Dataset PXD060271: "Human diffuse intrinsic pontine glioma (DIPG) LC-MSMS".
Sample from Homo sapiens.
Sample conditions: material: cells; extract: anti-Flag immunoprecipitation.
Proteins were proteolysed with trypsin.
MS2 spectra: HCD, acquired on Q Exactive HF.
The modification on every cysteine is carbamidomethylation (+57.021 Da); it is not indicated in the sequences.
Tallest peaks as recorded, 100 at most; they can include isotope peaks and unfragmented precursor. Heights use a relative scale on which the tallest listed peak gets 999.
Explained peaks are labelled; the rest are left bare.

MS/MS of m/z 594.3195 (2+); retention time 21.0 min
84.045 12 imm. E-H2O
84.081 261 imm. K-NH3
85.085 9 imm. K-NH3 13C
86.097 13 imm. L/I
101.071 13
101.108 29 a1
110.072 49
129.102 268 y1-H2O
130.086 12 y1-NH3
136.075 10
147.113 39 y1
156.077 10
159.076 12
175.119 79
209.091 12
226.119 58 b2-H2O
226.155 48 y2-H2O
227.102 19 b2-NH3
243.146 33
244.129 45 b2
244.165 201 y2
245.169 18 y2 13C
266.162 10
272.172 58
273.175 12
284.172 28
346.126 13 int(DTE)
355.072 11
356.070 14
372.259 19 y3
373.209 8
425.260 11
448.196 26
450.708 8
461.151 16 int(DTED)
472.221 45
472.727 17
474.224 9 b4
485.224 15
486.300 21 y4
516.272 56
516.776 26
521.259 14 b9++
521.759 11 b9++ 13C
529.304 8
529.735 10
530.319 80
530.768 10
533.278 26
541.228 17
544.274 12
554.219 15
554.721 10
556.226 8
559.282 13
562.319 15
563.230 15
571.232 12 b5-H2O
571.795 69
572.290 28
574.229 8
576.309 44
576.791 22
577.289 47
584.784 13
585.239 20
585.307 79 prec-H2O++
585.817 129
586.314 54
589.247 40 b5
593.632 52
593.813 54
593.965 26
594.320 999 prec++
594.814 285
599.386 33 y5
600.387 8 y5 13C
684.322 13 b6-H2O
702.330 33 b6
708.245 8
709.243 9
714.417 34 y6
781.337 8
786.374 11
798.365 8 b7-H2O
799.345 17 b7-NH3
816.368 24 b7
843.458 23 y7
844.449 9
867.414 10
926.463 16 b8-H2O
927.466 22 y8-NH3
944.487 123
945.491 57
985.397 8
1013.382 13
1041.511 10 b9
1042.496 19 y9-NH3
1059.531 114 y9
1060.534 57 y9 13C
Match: KDTEDINKPK 0.99
Molecular formula: C50H86N14O19; Calculated monoisotopic mass: 1186.6194 Da; Error: +4.3 ppm; Intensity explained: 59%; Bonds covered: 9 of 9; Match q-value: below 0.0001; From protein: Nucleolar complex protein 3 homolog (NOC3L, Q8WTT2); Organism: Homo sapiens; Precursor neutral mass: 1186.624 Da